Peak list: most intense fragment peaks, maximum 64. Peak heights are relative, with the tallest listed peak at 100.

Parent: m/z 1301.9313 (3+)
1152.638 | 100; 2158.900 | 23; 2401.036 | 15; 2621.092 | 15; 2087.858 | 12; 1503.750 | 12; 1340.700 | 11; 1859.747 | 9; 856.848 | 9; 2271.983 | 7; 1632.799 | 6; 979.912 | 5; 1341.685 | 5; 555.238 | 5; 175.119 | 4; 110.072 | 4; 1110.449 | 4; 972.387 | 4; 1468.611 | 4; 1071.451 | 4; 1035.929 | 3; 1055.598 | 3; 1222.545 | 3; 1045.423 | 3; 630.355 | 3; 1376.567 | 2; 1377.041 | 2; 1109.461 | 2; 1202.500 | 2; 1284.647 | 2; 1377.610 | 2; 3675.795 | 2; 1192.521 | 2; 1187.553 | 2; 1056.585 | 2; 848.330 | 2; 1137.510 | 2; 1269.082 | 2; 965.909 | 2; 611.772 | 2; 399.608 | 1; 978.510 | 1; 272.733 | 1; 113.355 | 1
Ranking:
- EREAGNDEAHLMDEDFVEALEYGMPPTGGLGIGIDR (good)
Mods: none
Calculated monoisotopic mass: 3902.7727 Da
Precursor error: -0.2 ppm
Explained intensity: 85%
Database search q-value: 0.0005
Stretches of unproven order: E1-H10, M12-D13, E14-D15, P25-L30, G31-D35
Assigned peaks: 110.072 = imm. H; 175.119 = y1; 555.238 = b10^2+; 611.772 = b11^2+; 630.355 = y6; 848.330 = b15-17^2+; 856.848 = b15^2+; 979.912 = b17^2+; 1035.929 = b18-17^2+; 1071.451 = b19-17^2+; 1109.461 = b10; 1152.638 = y12; 1222.545 = b11; 1340.700 = y14; 1376.567 = b24^2+; 1468.611 = b13; 1503.750 = y15; 1632.799 = y16; 1859.747 = b16; 2087.858 = b18; 2158.900 = b19; 2271.983 = b20; 2401.036 = b21; 2621.092 = b23

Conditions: The sample analysed here came from Bacillus subtilis subsp. subtilis str. 168. Sample conditions: strain: 168. The peptides result from digestion with trypsin. MS instrument: Q Exactive.